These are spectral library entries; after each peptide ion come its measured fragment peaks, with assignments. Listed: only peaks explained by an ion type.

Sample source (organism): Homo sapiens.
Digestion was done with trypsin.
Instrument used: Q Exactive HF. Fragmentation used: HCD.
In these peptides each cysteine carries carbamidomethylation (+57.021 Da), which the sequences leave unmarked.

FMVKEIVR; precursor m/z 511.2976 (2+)
{72.08, 715}(imm. V) {84.08, 396}(imm. K-NH3) {86.10, 1000}(imm. L/I) {120.08, 861}(imm. F) {175.12, 361}(y1) {251.12, 812}(a2) {279.12, 553}(b2) {372.24, 284}(y6 2+)
{516.31, 416}(y4) {644.41, 743}(y5) {743.47, 733}(y6)
Confidence: confident, 98%

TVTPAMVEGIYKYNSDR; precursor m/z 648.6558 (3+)
{136.08, 90}(imm. Y) {141.10, 73}(PA-CO internal) {169.10, 132}(PA internal) {171.11, 73}(GI internal) {173.13, 1000}(a2) {175.12, 160}(y1) {201.12, 374}(b2) {202.08, 90}(NS internal)
{273.12, 50}(y2-NH3) {300.14, 120}(PAM internal) {302.17, 95}(b3) {491.22, 55}(y4) {548.27, 121}(y14 3+) {558.27, 66}(y9 2+) {654.28, 121}(y5) {672.34, 100}(y11 2+)
{737.85, 120}(y12 2+) {773.37, 165}(y13 2+) {782.38, 97}(y6) {821.90, 305}(y14 2+) {872.42, 214}(y15 2+) {945.44, 166}(y7) {1115.54, 150}(y9) {1244.58, 154}(y10)
{1343.64, 75}(y11)
Confidence: confident, 99%